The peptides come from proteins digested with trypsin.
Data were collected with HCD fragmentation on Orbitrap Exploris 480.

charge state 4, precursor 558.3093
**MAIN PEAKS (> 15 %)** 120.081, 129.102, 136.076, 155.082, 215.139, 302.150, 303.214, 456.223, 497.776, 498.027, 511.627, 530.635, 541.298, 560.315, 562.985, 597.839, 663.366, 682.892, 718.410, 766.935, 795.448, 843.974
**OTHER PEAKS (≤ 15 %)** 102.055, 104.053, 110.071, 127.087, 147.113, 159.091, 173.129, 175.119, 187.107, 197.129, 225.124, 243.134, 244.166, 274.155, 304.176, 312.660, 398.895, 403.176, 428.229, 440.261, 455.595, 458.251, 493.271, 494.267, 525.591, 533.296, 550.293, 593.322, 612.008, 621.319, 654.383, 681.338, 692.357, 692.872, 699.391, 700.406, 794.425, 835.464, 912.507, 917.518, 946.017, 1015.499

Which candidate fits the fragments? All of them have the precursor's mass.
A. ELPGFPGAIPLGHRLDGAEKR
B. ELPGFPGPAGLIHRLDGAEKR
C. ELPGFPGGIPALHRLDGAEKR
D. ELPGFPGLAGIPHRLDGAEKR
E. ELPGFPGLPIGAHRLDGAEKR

Candidate B, ELPGFPGPAGLIHRLDGAEKR. b and y ions matched: 15 for A, 20 for B, 17 for C, 15 for D and 15 for E.

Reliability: 0.99
Fragment ions:
102.055 a1
110.071 immonium H
120.081 immonium F
127.087 PG-CO internal
155.082 PG internal
175.119 y1
215.139 a2
225.124 b2-H2O
243.134 b2
302.150 PGF internal
303.214 y2
398.895 y10+++
455.595 y12+++
456.223 PGFPG internal
497.776 y19++++
498.027 y19++++ iso1
511.627 y14+++
530.635 y15+++
541.298 y9++
560.315 y5
562.985 y16+++
597.839 y10++
612.008 y17+++
654.383 y11++
663.366 y19+++
682.892 y12++
718.410 y13++
766.935 y14++
795.448 y15++
835.464 y16-NH3++
843.974 y16++
946.017 y18++